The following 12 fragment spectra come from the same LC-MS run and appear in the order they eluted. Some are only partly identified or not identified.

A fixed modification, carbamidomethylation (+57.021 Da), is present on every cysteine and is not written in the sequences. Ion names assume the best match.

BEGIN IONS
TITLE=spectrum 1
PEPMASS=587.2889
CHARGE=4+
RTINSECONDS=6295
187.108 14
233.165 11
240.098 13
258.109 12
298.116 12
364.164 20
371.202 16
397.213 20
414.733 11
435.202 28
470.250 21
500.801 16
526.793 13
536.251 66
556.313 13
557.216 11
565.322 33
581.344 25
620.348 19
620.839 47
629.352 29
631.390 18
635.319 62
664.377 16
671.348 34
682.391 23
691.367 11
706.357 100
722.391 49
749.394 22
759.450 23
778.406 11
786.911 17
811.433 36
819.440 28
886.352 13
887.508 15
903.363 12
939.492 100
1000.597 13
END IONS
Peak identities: {"631.390": "y(5)", "759.450": "y(6) +Q", "887.508": "y(7) +Q", "1000.597": "y(8) +L", "500.801": "y(8)²⁺", "565.322": "y(9)²⁺ +E", "629.352": "y(10)²⁺ +Q", "722.391": "y(11)²⁺ +W", "786.911": "y(12)²⁺ +E", "556.313": "y(9)-H2O²⁺", "620.348": "y(10)-H2O²⁺", "620.839": "y(10)-NH3²⁺", "778.406": "y(12)-NH3²⁺", "557.216": "b(5)-NH3", "886.352": "b(8)-NH3"}
Hits:
  QSKDDEAEWQELQQSIQRK [0.90]
Intensity explained: 31%
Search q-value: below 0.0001
Organism: Mus musculus
Observed mass: 2345.126 Da
Further peaks fit a co-eluting peptide: DVRPITEQIAVTAGCK (3+), giving y(3) 364.164, b(3) 371.202, y(4) 435.202, y(5) 536.251, b(5) 581.344, y(6) 635.319, b(6) 682.391, y(7) 706.357, b(7) 811.433, y(8) 819.440, b(8) 939.492

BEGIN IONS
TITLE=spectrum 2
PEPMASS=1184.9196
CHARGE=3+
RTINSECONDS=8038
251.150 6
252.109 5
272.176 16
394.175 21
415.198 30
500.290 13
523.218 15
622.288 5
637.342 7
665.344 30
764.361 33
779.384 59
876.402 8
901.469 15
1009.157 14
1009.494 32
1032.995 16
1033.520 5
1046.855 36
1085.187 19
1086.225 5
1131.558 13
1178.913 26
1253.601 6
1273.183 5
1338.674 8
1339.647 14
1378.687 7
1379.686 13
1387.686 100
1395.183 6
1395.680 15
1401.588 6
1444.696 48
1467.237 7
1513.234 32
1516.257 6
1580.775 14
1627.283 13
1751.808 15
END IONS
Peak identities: {"394.175": "y(3) +SCK", "523.218": "y(4) +E", "622.288": "y(5) +V", "764.361": "y(7) +AA", "1751.808": "y(16)", "876.402": "y(16)²⁺", "1131.558": "y(21)²⁺", "1387.686": "y(26)²⁺", "1444.696": "y(27)²⁺ +N", "1513.234": "y(28)²⁺ +H", "1046.855": "y(29)³⁺ +I", "1627.283": "y(30)²⁺ +D", "1085.187": "y(30)³⁺", "415.198": "b(3) +WID", "665.344": "b(5) +IH", "779.384": "b(6) +N", "901.469": "b(16)²⁺", "1395.183": "b(25)²⁺", "1378.687": "y(26)-H2O²⁺", "272.176": "a(2)", "637.342": "a(5)", "1178.913": "parent-H2O³⁺", "251.150": "internal IH", "252.109": "internal HN", "1395.680": "b(25)²⁺ M+1"}
Hits:
  WIDIHNPATNEVVGRVPQSTKAEMDAAVESCK [0.90]
Intensity explained: 78%
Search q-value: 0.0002
Organism: Mus musculus
Observed mass: 3551.737 Da

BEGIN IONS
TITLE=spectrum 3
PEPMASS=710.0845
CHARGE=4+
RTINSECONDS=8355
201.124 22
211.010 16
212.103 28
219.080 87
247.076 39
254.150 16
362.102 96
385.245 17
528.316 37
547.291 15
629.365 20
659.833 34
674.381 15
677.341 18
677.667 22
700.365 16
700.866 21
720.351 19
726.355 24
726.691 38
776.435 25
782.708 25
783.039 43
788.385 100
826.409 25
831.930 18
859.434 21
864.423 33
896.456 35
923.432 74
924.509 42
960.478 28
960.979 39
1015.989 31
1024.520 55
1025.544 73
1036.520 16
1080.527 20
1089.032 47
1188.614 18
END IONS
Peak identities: {"674.381": "y(5)", "831.930": "y(13)²⁺", "896.456": "y(14)²⁺ +E", "960.478": "y(15)²⁺ +Q", "1024.520": "y(16)²⁺ +Q", "1089.032": "y(17)²⁺ +E", "726.355": "y(17)³⁺", "788.385": "y(18)³⁺ +W", "864.423": "y(20)³⁺ +DL", "247.076": "b(2) +DM", "362.102": "b(3) +D", "1015.989": "y(16)-NH3²⁺", "1080.527": "y(17)-NH3²⁺", "219.080": "a(2)", "726.691": "y(17)³⁺ M+1", "960.979": "y(15)²⁺ M+1"}
Hits:
  DMDLWEQQEEERITTMQLEREK [0.90]
Intensity explained: 52%
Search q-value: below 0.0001
Organism: Mus musculus
Observed mass: 2836.309 Da

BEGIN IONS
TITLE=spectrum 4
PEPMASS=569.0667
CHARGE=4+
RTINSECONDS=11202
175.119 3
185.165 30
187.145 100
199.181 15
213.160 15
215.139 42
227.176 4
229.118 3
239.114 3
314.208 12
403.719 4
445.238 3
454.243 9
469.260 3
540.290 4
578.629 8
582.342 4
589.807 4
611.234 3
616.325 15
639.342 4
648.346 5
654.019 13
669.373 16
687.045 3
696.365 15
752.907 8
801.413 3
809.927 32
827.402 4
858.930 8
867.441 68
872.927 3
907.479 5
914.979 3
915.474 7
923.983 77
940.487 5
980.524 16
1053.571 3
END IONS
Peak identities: {"175.119": "y(1) +R", "469.260": "y(3) +FF", "582.342": "y(4) +L", "669.373": "y(5) +S", "403.719": "y(6)²⁺ +H", "907.479": "y(7) +T", "454.243": "y(7)²⁺", "589.807": "y(9)²⁺ +RD", "639.342": "y(10)²⁺ +V", "696.365": "y(11)²⁺ +N", "752.907": "y(12)²⁺ +L", "809.927": "y(13)²⁺ +N", "540.290": "y(13)³⁺", "867.441": "y(14)²⁺ +D", "578.629": "y(14)³⁺", "923.983": "y(15)²⁺ +L", "616.325": "y(15)³⁺", "980.524": "y(16)²⁺ +L", "654.019": "y(16)³⁺", "687.045": "y(17)³⁺ +V", "215.139": "b(2) +TL", "314.208": "b(3) +V", "445.238": "y(7)-H2O²⁺", "801.413": "y(13)-NH3²⁺", "858.930": "y(14)-NH3²⁺", "914.979": "y(15)-H2O²⁺", "915.474": "y(15)-NH3²⁺", "187.145": "a(2)", "185.165": "internal LV-CO", "199.181": "internal LL-CO", "213.160": "internal LV", "227.176": "internal LL", "229.118": "internal LD", "239.114": "internal TH"}
Hits:
  TLVLLDNLNVRDTHSLFFR [0.99]
Intensity explained: 96%
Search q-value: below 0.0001
Organism: Mus musculus
Observed mass: 2272.238 Da

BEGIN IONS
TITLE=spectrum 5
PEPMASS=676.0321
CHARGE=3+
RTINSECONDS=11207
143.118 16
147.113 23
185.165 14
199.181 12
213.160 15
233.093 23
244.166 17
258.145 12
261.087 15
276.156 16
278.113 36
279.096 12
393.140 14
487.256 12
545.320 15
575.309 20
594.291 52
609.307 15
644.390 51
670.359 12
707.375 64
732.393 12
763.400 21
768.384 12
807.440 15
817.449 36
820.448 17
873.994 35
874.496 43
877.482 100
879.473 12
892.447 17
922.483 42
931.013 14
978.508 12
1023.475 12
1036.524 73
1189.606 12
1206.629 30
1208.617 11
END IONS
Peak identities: {"147.113": "y(1) +K", "276.156": "y(2) +E", "594.291": "y(5) +GNF", "707.375": "y(6) +L", "877.482": "y(8) +GI", "545.320": "b(5)", "644.390": "b(6) +V", "922.483": "b(8) +YD", "1036.524": "b(9) +N", "575.309": "b(10)²⁺ +I", "1206.629": "b(11) +G", "258.145": "y(2)-H2O", "1189.606": "b(11)-NH3", "670.359": "parent-NH3³⁺", "279.096": "internal YD", "393.140": "internal YDN"}
Hits:
  RALFGVYDNIGILGNFEK [0.99]
Intensity explained: 55%
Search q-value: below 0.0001
Organism: Mus musculus
Observed mass: 2025.074 Da

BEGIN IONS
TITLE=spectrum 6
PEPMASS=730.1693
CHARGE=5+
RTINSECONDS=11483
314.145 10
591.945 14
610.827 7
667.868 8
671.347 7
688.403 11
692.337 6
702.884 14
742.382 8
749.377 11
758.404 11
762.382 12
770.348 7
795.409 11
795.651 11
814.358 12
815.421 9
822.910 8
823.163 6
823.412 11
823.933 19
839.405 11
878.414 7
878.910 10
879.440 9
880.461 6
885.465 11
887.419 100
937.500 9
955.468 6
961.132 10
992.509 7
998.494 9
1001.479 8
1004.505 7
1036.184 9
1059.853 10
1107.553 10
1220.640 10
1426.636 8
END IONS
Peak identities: {"762.382": "y(6)", "1004.505": "y(8) +LE", "1426.636": "y(11) +CDF", "887.419": "y(14)²⁺ +PHL", "591.945": "y(14)³⁺", "998.494": "y(26)³⁺", "1036.184": "y(27)³⁺ +L", "1059.853": "y(28)³⁺ +A", "937.500": "b(18)²⁺", "878.414": "y(14)-H2O²⁺", "878.910": "y(14)-NH3²⁺", "314.145": "internal NQA"}
Hits:
  NLNQALLDLHALGSARADPHLCDFLESHYLDK [0.90]
Intensity explained: 43%
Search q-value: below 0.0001
Observed mass: 3645.810 Da

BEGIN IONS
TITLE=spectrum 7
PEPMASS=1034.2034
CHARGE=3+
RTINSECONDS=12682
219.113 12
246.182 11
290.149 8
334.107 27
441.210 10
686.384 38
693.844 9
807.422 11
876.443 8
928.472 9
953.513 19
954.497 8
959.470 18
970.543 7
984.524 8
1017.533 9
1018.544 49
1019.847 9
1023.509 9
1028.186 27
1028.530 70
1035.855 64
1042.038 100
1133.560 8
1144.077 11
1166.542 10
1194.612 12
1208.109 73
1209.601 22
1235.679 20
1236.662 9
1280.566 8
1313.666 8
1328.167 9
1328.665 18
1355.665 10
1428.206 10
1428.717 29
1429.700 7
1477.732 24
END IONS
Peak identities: {"246.182": "y(2) +VK", "686.384": "y(6)", "1018.544": "y(9) +GFQ", "1133.560": "y(10) +D", "693.844": "b(12)²⁺", "984.524": "b(17)²⁺", "1042.038": "b(18)²⁺ +D", "1144.077": "b(20)²⁺ +GF", "1208.109": "b(21)²⁺ +Q", "1313.666": "b(23)²⁺ +PN", "1428.206": "b(25)²⁺ +TQ", "1477.732": "b(26)²⁺ +V", "1355.665": "b(24)-NH3²⁺", "1028.186": "parent-H2O³⁺", "1028.530": "parent-NH3³⁺", "441.210": "internal QPNT", "1428.717": "b(25)²⁺ M+1"}
Hits:
  AGDREVQRTMLELLNQLDGFQPNTQVK [0.90]
Intensity explained: 60%
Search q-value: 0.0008
Organism: Mus musculus
Observed mass: 3099.588 Da

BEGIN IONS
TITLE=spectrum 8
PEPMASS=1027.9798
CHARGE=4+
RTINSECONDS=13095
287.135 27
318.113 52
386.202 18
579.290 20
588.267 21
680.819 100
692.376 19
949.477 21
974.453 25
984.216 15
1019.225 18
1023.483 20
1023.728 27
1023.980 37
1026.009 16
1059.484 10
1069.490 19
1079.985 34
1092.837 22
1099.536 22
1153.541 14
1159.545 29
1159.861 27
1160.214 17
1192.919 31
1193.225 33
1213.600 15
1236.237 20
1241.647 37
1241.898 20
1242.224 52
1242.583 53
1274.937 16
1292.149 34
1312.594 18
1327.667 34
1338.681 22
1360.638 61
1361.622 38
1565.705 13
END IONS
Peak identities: {"579.290": "y(5)", "1069.490": "y(9)", "1360.638": "y(12) +PGH", "680.819": "y(12)²⁺", "974.453": "y(17)²⁺", "1079.985": "y(19)²⁺ +PN", "1153.541": "y(20)²⁺ +F", "1241.898": "y(33)³⁺", "1274.937": "y(34)³⁺ +V", "287.135": "b(3) +GTQ", "386.202": "b(4) +V", "1023.483": "parent-H2O⁴⁺", "1023.728": "parent-NH3⁴⁺", "588.267": "internal PEVFD", "1023.980": "parent-NH3⁴⁺ M+1", "1242.224": "y(33)³⁺ M+1"}
Hits:
  GTQVM(ox)TSLTSVLHDSTEFPNPEVFDPGHFLDDNGNFK [0.60]
Observed mass: 4107.890 Da

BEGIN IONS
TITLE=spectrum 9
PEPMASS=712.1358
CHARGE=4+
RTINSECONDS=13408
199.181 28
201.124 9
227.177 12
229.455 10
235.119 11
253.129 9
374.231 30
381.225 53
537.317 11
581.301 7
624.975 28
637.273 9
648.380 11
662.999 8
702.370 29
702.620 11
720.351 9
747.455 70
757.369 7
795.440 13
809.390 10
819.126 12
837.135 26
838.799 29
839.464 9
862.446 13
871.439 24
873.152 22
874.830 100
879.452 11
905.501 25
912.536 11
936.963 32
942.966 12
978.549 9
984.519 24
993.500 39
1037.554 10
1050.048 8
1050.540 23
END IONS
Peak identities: {"381.225": "y(3) +PHK", "537.317": "y(5) +GV", "747.455": "y(7) +PL", "374.231": "y(7)²⁺", "978.549": "y(17)²⁺", "873.152": "y(23)³⁺", "905.501": "y(24)³⁺ +P", "879.452": "b(15)²⁺", "936.963": "b(16)²⁺ +D", "624.975": "b(16)³⁺", "993.500": "b(17)²⁺ +I", "1050.048": "b(18)²⁺ +L", "199.181": "internal IL-CO", "227.177": "internal IL", "235.119": "internal PH"}
Hits:
  MPYTNAVIHEVQRFADILPLGVPHK [0.90]
Intensity explained: 47%
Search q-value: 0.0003
Organism: Mus musculus
Observed mass: 2844.514 Da

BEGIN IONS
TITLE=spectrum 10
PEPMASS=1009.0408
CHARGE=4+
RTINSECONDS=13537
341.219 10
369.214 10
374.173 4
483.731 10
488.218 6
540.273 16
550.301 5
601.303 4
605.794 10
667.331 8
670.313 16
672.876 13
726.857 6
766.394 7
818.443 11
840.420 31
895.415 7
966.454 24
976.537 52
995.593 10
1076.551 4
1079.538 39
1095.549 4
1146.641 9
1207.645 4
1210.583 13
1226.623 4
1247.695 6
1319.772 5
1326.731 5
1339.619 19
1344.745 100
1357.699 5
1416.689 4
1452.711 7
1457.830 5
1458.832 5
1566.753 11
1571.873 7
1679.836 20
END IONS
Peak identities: {"818.443": "y(7)", "1095.549": "y(9) +NY", "1416.689": "y(12) +GYT", "1357.699": "y(24)²⁺", "995.593": "b(8)", "1319.772": "b(11) +PNI", "1226.623": "y(22)-H2O²⁺"}
Hits:
  LQELRELIPNIPFQMLLRGANAVGYTNYPDNVVFK [0.60]
Observed mass: 4032.134 Da

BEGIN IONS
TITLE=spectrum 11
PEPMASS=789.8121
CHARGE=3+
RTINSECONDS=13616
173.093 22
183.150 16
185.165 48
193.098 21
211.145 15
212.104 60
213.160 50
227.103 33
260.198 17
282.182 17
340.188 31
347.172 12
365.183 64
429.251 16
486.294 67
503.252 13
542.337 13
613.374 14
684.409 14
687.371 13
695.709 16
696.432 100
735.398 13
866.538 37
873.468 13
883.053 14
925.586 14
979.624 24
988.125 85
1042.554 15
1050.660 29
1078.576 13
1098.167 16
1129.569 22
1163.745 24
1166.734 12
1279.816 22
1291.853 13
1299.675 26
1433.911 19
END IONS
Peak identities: {"260.198": "y(2) +IK", "486.294": "y(4) +PE", "696.432": "y(6) +PL", "866.538": "y(8) +GI", "979.624": "y(9) +L", "1050.660": "y(10) +A", "1163.745": "y(11) +I", "1433.911": "y(14) +AAK", "883.053": "y(17)²⁺ +AFI", "988.125": "y(19)²⁺ +PL", "1098.167": "y(21)²⁺ +GY", "173.093": "b(2) +AT", "212.104": "b(3)-H2O", "183.150": "internal PL-CO", "211.145": "internal PL", "227.103": "internal PE", "282.182": "internal PLA", "340.188": "internal LPE", "429.251": "internal PLAF", "542.337": "internal PLAFI", "613.374": "internal PLAFIA"}
Hits:
  ATGYPLAFIAAKIALGIPLPEIK [0.90]
Intensity explained: 62%
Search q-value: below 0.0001
Organism: Mus musculus
Observed mass: 2366.414 Da

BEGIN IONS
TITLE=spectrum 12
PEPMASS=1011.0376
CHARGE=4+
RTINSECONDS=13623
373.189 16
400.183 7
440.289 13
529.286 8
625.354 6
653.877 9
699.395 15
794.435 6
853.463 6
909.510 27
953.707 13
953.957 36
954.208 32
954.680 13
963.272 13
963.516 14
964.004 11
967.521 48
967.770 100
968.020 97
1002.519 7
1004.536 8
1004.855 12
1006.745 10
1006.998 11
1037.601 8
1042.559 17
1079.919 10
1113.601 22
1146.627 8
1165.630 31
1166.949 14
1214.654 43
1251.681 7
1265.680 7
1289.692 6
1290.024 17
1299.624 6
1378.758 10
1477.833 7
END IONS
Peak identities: {"440.289": "y(4)", "909.510": "y(9)", "1037.601": "y(10) +K", "699.395": "y(14)²⁺", "1004.536": "y(26)³⁺", "1079.919": "y(28)³⁺ +LL", "1113.601": "y(29)³⁺ +T", "1146.627": "y(30)³⁺ +V", "1165.630": "y(31)³⁺ +G", "1214.654": "y(32)³⁺ +F", "1289.692": "y(34)³⁺ +PQ", "400.183": "b(4)", "967.521": "b(17)²⁺", "794.435": "y(8)-H2O", "373.189": "internal PQF", "968.020": "b(17)²⁺ M+1", "1290.024": "y(34)³⁺ M+1"}
Hits:
  SSPQFGVTLLTYELLQRWFYVDFGGVKPVGSEPVPK [0.90]
Intensity explained: 51%
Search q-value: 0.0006
Organism: Mus musculus
Observed mass: 4040.121 Da

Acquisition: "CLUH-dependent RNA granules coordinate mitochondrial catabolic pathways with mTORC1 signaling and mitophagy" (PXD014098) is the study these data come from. The material is from Mus musculus. The protein sample was treated with trypsin for digestion. Recorded with HCD fragmentation (instrument: Q Exactive).